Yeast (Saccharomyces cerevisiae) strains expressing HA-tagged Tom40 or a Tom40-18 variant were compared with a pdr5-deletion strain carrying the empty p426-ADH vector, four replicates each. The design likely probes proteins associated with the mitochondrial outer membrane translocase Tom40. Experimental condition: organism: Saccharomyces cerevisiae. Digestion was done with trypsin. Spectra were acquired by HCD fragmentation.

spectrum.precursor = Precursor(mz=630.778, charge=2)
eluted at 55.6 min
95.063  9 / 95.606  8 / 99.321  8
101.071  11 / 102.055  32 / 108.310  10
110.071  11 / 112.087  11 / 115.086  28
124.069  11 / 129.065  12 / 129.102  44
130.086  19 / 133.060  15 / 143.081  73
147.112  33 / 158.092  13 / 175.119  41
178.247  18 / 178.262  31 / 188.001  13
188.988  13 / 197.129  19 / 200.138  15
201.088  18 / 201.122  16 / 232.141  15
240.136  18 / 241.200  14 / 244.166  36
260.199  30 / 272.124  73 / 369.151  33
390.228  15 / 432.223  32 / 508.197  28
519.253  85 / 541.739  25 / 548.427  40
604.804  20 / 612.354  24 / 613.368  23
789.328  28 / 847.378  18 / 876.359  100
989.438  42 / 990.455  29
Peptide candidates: {"AAELSGSHPDYN": "almost certain, 99%"}
Formula: C53H77N15O21
Backbone bonds with an ion: 6 of 11
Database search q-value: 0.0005
Termini: one end was not made by the enzyme
Order not fixed by the main ion series: G6-H8, P9-Y11
Ions assigned:
102.055	imm. E
110.071	imm. H
115.086	a2
133.060	y1
143.081	b2
272.124	b3
369.151	int SGSH
508.197	y4
789.328	y7
876.359	y8
989.438	y9